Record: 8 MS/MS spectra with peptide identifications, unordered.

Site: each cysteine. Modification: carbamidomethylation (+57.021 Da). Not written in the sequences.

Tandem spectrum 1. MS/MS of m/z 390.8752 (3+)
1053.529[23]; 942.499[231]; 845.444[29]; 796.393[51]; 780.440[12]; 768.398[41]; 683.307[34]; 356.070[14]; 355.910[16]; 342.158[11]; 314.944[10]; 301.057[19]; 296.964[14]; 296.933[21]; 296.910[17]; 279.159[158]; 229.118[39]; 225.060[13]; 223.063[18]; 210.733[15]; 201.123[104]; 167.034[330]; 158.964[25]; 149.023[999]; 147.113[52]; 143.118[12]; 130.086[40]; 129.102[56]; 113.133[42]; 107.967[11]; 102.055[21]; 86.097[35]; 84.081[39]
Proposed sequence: VEPNDREALK
Reliability: fairly confident
Not ruled out: none
Modified residues: none
Bond coverage: 3 of 9
From protein: Thermosome subunit (ths, A0A2K5AQY0)
Assignments: 84.081: immonium K-NH3 | 86.097: immonium L/I | 102.055: immonium E | 129.102: y1-H2O | 130.086: y1-NH3 | 147.113: y1 | 201.123: a2 | 229.118: b2 | 683.307: int PNDREA | 845.444: y7 | 942.499: y8 | 1053.529: y9-H2O

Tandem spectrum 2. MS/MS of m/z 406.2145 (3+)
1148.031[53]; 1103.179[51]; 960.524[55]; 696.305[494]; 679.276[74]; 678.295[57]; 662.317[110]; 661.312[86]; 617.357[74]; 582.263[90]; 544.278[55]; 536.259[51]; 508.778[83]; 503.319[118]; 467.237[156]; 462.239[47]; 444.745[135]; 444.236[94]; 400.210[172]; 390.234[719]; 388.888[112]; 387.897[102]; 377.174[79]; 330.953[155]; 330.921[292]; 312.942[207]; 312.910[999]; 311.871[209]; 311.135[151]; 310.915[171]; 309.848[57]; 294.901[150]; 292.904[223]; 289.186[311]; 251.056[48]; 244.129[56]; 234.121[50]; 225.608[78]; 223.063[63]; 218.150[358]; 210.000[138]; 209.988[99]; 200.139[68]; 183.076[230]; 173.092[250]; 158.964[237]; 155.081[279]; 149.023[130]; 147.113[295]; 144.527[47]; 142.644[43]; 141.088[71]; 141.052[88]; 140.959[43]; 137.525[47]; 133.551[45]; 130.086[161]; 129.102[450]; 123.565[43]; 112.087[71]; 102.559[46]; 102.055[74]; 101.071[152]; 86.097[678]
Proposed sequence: EQADTRANIAK
Reliability: fairly confident
Not ruled out: none
Modified residues: none
Bond coverage: 4 of 10
From protein: Adenosine 5'-phosphosulfate reductase (cysH, A0A2K5ANS6)
Assignments: 86.097: immonium L/I | 101.071: immonium Q | 102.055: a1 | 112.087: immonium R-NH3 | 129.102: y1-H2O | 130.086: y1-NH3 | 147.113: y1 | 200.139: y2-H2O | 218.150: y2 | 311.135: b3-H2O | 400.210: p-H2O+++ | 444.745: y8++ | 544.278: y10++

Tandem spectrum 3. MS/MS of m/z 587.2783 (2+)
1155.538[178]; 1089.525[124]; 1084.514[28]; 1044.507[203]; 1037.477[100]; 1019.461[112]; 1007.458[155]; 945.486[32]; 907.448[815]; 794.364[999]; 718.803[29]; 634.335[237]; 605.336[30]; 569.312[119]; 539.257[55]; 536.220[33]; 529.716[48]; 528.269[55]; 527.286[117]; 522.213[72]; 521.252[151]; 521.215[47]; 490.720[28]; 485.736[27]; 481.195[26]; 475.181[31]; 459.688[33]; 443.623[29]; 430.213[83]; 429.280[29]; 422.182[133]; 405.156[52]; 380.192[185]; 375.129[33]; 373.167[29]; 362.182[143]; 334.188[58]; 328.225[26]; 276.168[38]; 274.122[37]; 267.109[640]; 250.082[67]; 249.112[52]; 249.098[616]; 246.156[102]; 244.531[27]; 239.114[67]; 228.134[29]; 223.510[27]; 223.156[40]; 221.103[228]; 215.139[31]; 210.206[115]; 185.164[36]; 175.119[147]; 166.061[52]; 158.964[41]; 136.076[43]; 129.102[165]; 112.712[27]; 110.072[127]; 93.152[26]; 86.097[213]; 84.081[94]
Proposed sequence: EHICLVCSR
Reliability: confident
Not ruled out: none
Modified residues: only the fixed ones
Bond coverage: 7 of 8
From protein: Exosortase/archaeosortase family protein (NCAV_0569, A0A2K5AQ47)
Assignments: 86.097: immonium L/I | 110.072: immonium H | 175.119: y1 | 239.114: a2 | 249.098: b2-H2O | 267.109: b2 | 274.122: int IC | 362.182: b3-H2O | 380.192: b3 | 405.156: y3-NH3 | 422.182: y3 | 521.252: y4 | 522.213: b4-H2O | 634.335: y5 | 794.364: y6 | 907.448: y7 | 1044.507: y8

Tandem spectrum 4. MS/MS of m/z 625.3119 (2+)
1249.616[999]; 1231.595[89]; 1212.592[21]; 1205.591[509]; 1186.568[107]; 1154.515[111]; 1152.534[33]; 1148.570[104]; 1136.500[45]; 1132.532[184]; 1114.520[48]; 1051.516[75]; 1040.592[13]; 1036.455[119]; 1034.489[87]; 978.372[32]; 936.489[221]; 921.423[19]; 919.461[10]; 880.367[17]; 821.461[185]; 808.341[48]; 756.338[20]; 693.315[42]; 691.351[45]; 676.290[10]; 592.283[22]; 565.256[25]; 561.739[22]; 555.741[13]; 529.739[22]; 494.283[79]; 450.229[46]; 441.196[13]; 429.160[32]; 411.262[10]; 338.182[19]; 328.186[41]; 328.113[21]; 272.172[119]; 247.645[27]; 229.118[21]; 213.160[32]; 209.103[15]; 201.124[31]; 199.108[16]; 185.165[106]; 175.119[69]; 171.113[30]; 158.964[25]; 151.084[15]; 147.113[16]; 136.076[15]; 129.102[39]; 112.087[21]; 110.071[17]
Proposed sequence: TPDDIVDRYR
Reliability: confident
Not ruled out: none
Modified residues: none
Bond coverage: 7 of 9
From protein: Fe-S oxidoreductase (NCAV_1498, A0A2K5ASS7)
Assignments: 112.087: immonium R-NH3 | 136.076: immonium Y | 171.113: a2 | 175.119: y1 | 199.108: b2 | 328.113: int PDD | 328.186: int DIV | 338.182: y2 | 429.160: b4 | 441.196: int PDDI | 494.283: y3 | 529.739: b9-NH3++ | 592.283: y4-NH3 | 691.351: y5-NH3 | 756.338: b7 | 821.461: y6 | 919.461: y7-NH3 | 936.489: y7 | 1034.489: y8-NH3 | 1051.516: y8 | 1148.570: y9 | 1249.616: p

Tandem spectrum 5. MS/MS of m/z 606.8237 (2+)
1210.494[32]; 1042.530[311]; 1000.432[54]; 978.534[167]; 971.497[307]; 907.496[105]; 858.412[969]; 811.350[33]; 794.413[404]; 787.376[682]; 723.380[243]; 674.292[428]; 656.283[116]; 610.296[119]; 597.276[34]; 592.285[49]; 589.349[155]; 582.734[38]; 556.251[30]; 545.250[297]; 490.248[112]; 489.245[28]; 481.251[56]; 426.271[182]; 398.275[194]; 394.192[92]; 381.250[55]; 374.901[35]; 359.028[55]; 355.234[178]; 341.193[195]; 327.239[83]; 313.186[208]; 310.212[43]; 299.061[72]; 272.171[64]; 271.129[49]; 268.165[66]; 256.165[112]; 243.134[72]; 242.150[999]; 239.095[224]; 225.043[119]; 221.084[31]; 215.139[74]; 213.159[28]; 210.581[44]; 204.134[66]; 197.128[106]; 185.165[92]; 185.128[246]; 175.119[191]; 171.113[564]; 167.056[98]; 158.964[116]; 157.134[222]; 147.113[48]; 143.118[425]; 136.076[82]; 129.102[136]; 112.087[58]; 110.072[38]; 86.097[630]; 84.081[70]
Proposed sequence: GIALAIEGM(ox)HGK
Reliability: confident
Not ruled out: none
Modified residues: oxidation on M9
Bond coverage: 9 of 11
From protein: ABC-1 domain-containing protein (NCAV_0011, A0A2K5ANJ2)
Assignments: 84.081: immonium K-NH3 | 86.097: immonium L/I | 110.072: immonium H | 129.102: y1-H2O | 143.118: a2 | 147.113: y1 | 157.134: int IA-CO | 171.113: b2 | 185.128: int IA | 204.134: y2 | 215.139: int IE-CO | 242.150: b3 | 243.134: int IE | 256.165: int ALA | 327.239: a4 | 341.193: y3 | 355.234: b4 | 394.192: y7++ | 398.275: a5 | 426.271: b5 | 481.251: y5-CH4SO | 545.250: y5 | 610.296: y6-CH4SO | 656.283: y6-H2O | 674.292: y6 | 723.380: y7-CH4SO | 787.376: y7 | 794.413: y8-CH4SO | 858.412: y8 | 907.496: y9-CH4SO | 971.497: y9 | 978.534: y10-CH4SO | 1042.530: y10

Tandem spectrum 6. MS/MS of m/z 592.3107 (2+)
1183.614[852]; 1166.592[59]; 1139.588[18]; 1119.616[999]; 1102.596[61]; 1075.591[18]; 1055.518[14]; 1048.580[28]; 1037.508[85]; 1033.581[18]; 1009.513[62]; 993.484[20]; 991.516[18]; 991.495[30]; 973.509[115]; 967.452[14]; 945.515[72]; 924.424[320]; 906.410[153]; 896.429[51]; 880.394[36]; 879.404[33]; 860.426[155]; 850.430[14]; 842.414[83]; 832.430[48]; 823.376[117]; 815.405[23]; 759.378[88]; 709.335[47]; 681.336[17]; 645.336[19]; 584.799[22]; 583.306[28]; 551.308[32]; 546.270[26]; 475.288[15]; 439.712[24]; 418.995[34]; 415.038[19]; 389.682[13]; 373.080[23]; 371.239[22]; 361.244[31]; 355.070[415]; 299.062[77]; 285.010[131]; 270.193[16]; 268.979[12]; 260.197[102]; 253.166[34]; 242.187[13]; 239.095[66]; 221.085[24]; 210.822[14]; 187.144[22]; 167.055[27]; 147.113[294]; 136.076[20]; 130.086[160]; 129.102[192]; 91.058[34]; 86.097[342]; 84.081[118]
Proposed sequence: LREM(ox)YNTLK
Reliability: confident
Not ruled out: none
Modified residues: oxidation on M4
Bond coverage: 6 of 8
From protein: Protein translocase subunit SecE (NCAV_1548, A0A2K5ASU3)
Assignments: 84.081: immonium K-NH3 | 86.097: immonium L/I | 129.102: y1-H2O | 130.086: y1-NH3 | 136.076: immonium Y | 147.113: y1 | 242.187: y2-H2O | 253.166: b2-NH3 | 260.197: y2 | 270.193: b2 | 361.244: y3 | 371.239: a3 | 475.288: y4 | 546.270: b4 | 583.306: p-H2O++ | 645.336: b5-CH4SO | 681.336: a5 | 709.335: b5 | 759.378: b6-CH4SO | 823.376: b6 | 850.430: y7-CH4SO | 860.426: b7-CH4SO | 896.429: a7 | 906.410: b7-H2O | 924.424: b7 | 973.509: b8-CH4SO | 1009.513: a8 | 1037.508: b8 | 1183.614: p

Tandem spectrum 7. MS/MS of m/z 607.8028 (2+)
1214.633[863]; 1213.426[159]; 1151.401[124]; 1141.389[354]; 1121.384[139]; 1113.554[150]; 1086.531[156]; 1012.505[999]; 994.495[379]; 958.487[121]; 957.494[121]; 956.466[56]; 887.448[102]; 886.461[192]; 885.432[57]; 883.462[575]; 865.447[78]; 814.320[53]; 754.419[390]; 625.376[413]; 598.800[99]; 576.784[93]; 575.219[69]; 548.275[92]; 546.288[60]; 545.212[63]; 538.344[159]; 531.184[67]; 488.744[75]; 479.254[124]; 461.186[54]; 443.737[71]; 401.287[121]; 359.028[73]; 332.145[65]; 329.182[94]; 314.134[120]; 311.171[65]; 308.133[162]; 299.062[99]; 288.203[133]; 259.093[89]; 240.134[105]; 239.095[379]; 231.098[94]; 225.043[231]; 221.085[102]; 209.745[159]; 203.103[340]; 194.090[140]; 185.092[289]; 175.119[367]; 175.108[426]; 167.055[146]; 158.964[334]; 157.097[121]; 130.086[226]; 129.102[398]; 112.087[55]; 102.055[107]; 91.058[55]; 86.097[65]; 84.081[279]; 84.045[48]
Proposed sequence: TTEEESHIIR
Reliability: confident
Not ruled out: none
Modified residues: none
Bond coverage: 9 of 9
From protein: Blue (Type 1) copper domain protein (NCAV_1584, A0A2K5AT05)
Assignments: 84.045: immonium E-H2O | 86.097: immonium L/I | 102.055: immonium E | 112.087: immonium R-NH3 | 175.108: a2 | 175.119: y1 | 185.092: b2-H2O | 203.103: b2 | 231.098: int TE | 259.093: int EE | 288.203: y2 | 314.134: b3-H2O | 332.145: b3 | 401.287: y3 | 461.186: b4 | 538.344: y4 | 548.275: y9-H2O++ | 598.800: p-H2O++ | 625.376: y5 | 754.419: y6 | 814.320: b7 | 865.447: y7-H2O | 883.462: y7 | 994.495: y8-H2O | 1012.505: y8 | 1113.554: y9

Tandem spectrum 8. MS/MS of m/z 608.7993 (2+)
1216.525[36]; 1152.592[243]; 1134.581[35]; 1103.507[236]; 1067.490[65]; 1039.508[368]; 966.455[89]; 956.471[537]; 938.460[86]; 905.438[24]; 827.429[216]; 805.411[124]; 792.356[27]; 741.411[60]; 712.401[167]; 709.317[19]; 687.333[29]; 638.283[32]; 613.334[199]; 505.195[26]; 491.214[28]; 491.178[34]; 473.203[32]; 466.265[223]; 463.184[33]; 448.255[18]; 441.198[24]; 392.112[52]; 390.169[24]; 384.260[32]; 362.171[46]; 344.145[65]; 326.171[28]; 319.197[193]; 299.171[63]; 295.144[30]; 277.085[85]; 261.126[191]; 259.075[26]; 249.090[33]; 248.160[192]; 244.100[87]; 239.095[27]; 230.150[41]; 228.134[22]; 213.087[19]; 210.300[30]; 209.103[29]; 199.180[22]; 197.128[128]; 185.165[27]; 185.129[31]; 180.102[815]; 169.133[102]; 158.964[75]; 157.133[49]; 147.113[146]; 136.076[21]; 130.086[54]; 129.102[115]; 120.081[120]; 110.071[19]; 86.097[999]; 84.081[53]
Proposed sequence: IM(ox)EDVFFATK
Reliability: confident
Not ruled out: none
Modified residues: oxidation on M2
Bond coverage: 9 of 9
From protein: Putative radical SAM domain protein (NCAV_1276, A0A2K5AS20)
Assignments: 84.081: immonium K-NH3 | 86.097: immonium L/I | 120.081: immonium F | 129.102: y1-H2O | 130.086: y1-NH3 | 147.113: y1 | 197.128: b2-CH4SO | 230.150: y2-H2O | 248.160: y2 | 249.090: int M(ox)E-CO | 259.075: int M(ox)E-H2O | 261.126: b2 | 277.085: int M(ox)E | 295.144: int FF | 319.197: y3 | 326.171: b3-CH4SO | 344.145: int EDV | 362.171: a3 | 390.169: b3 | 392.112: int M(ox)ED | 441.198: b4-CH4SO | 448.255: y4-H2O | 466.265: y4 | 491.178: int M(ox)EDV | 491.214: int EDVF | 505.195: b4 | 613.334: y5 | 687.333: b6-CH4SO | 712.401: y6 | 827.429: y7 | 905.438: b8-CH4SO | 938.460: y8-H2O | 956.471: y8 | 1039.508: y9-CH4SO | 1103.507: y9

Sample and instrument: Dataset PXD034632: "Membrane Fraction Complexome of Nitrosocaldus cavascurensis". Sample organism: Candidatus Nitrosocaldus cavascurensis. The study investigates the subunit composition of the archaeal ammonia monooxygenase (AMO) complex using blue-native PAGE complexome profiling of membrane protein complexes. This dataset covers the thermophilic ammonia-oxidizing archaeon Nitrosocaldus cavascurensis, grown as a bioreactor batch culture; selected gel bands from one membrane preparation were analysed by mass spectrometry. The protease used was trypsin. The mass spectrometer used for acquisition was Q Exactive HF. Fragment m/z values are singly charged equivalents where a charge could be assigned, and as recorded otherwise.